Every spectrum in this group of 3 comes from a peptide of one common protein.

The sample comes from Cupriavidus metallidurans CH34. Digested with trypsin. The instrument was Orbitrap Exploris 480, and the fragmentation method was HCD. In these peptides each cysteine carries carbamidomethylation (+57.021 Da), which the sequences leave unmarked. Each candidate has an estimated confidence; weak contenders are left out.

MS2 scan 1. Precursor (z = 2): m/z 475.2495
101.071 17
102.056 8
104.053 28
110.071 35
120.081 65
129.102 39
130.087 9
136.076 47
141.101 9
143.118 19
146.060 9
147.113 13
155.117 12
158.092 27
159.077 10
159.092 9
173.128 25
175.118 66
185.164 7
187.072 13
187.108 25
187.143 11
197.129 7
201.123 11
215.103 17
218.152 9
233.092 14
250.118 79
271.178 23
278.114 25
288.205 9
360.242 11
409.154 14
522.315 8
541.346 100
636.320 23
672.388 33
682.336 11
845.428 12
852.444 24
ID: NYMPVGLR
Estimated confidence: 90%
Assigned peaks:
101.071 17 ?
102.056 8 ?
104.053 28 imm M
110.071 35 ?
120.081 65 ?
129.102 39 ?
130.087 9 ?
136.076 47 imm Y
141.101 9 ?
143.118 19 ?
146.060 9 ?
147.113 13 ?
155.117 12 ?
158.092 27 y1-NH3
159.077 10 ?
159.092 9 ?
173.128 25 ?
175.118 66 y1
185.164 7 ?
187.072 13 ?
187.108 25 ?
187.143 11 ?
197.129 7 internal-PV
201.123 11 ?
215.103 17 ?
218.152 9 ?
233.092 14 ?
250.118 79 a2
271.178 23 y5(2+)
278.114 25 b2
288.205 9 y2
360.242 11 ?
409.154 14 b3
522.315 8 ?
541.346 100 y5
636.320 23 ?
672.388 33 y6
682.336 11 ?
845.428 12 ?
852.444 24 ?

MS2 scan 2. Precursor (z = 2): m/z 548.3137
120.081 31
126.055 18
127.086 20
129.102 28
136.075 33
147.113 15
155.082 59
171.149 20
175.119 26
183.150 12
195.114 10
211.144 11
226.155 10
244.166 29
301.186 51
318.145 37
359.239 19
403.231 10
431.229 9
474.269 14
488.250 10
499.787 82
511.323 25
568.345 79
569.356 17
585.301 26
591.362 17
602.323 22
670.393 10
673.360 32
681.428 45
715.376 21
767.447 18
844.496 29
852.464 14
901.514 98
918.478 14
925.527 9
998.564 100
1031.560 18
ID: PPGYLGPIGPK
Estimated confidence: 99%
Assigned peaks:
120.081 31 ?
126.055 18 ?
127.086 20 internal-PG-CO
129.102 28 y1-H2O
136.075 33 imm Y
147.113 15 y1
155.082 59 internal-PG
171.149 20 ?
175.119 26 ?
183.150 12 internal-PI-CO
195.114 10 b2
211.144 11 internal-PI
226.155 10 y2-H2O
244.166 29 y2
301.186 51 y3
318.145 37 internal-PGY
359.239 19 ?
403.231 10 ?
431.229 9 internal-PGYL
474.269 14 ?
488.250 10 internal-PGYLG
499.787 82 y10(2+)
511.323 25 y5
568.345 79 y6
569.356 17 ?
585.301 26 b6
591.362 17 ?
602.323 22 ?
670.393 10 ?
673.360 32 ?
681.428 45 y7
715.376 21 ?
767.447 18 ?
844.496 29 y8
852.464 14 b9
901.514 98 y9
918.478 14 ?
925.527 9 ?
998.564 100 y10
1031.560 18 ?

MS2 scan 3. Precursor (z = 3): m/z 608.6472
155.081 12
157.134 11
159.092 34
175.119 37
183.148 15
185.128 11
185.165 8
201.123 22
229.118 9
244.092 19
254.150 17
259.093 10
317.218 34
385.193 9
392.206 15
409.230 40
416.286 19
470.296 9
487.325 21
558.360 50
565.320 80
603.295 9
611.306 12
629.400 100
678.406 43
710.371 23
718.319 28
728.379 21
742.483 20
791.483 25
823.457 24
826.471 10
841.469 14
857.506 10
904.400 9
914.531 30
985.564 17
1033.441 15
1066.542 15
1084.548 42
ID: PGVMFADWELIGVPHR
Estimated confidence: 99%
Assigned peaks:
155.081 12 b2
157.134 11 ?
159.092 34 imm W
175.119 37 y1
183.148 15 ?
185.128 11 ?
185.165 8 ?
201.123 22 ?
229.118 9 ?
244.092 19 ?
254.150 17 b3
259.093 10 ?
317.218 34 ?
385.193 9 b4
392.206 15 y3-NH3
409.230 40 y3
416.286 19 ?
470.296 9 ?
487.325 21 ?
558.360 50 ?
565.320 80 y5
603.295 9 b6
611.306 12 ?
629.400 100 ?
678.406 43 y6
710.371 23 ?
718.319 28 b7
728.379 21 ?
742.483 20 ?
791.483 25 y7
823.457 24 ?
826.471 10 ?
841.469 14 ?
857.506 10 ?
904.400 9 b8
914.531 30 ?
985.564 17 ?
1033.441 15 b9
1066.542 15 ?
1084.548 42 ?

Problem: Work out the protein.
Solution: Proline--tRNA ligase (proS, Q1LIQ4).

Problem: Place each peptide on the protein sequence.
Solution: NYMPVGLR (41-48), PPGYLGPIGPK (333-343), PGVMFADWELIGVPHR (517-532).

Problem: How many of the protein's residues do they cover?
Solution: 35 of the 573 residues, or 6%.